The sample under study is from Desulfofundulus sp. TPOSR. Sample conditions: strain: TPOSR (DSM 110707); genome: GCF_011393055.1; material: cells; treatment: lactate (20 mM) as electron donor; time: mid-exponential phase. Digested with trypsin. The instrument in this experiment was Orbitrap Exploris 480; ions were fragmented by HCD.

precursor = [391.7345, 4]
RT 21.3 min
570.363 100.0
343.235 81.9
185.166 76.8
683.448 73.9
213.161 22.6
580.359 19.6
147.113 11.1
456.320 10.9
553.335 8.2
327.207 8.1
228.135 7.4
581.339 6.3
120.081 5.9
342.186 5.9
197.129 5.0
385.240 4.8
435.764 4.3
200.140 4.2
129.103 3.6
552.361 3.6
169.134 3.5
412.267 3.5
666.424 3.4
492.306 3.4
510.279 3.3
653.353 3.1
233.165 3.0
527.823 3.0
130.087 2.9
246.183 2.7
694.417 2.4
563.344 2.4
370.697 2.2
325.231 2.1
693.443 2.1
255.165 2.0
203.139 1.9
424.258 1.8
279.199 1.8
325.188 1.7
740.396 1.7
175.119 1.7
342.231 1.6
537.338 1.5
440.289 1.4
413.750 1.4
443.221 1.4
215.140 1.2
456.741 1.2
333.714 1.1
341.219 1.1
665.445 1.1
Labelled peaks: -
Rank 1: unidentified